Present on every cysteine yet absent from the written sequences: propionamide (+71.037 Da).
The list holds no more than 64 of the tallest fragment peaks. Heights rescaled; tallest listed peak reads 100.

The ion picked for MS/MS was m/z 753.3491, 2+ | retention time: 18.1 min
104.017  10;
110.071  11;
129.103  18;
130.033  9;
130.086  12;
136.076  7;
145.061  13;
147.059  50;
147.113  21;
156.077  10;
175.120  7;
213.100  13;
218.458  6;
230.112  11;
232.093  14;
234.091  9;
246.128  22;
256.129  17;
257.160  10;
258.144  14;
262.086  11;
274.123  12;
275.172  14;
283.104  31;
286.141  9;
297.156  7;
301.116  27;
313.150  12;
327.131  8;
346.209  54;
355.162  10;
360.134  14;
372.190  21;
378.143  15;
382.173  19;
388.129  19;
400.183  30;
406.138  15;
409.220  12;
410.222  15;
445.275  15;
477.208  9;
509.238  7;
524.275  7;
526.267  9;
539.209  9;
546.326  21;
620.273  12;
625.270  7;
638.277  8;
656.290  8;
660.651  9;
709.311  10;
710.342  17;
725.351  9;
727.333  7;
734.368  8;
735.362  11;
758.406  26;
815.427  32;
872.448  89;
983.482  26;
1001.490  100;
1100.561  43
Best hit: SGSCVEGGPDTVAQK - firm, 99%
Mods: only the fixed ones
Chemical formula: C60H100N18O25S
Backbone bonds with an ion: 12 of 14
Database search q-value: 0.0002
Precursor neutral mass: 1504.684 Da
Residues the ladder does not order: S1-G2, P9-D10
Fragment assignments:
- 147.11: y1
- 275.17: y2
- 346.21: y3
- 445.28: y4
- 546.33: y5
- 758.41: y7
- 815.43: y8
- 872.45: y9
- 1001.49: y10
- 1100.56: y11
- 145.06: b2
- 232.09: b3
- 406.14: b4
- 129.10: y1-H2O
- 130.09: y1-NH3
- 257.16: y2-H2O
- 258.14: y2-NH3
- 983.48: y10-H2O
- 388.13: b4-H2O
- 378.14: a4
- 234.09: internal SC-CO
- 246.13: internal CV-CO
- 262.09: internal SC
- 274.12: internal CV
- 286.14: internal VEG
- 327.13: internal GGPD

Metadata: The protease used was trypsin. Spectra were acquired on Q Exactive.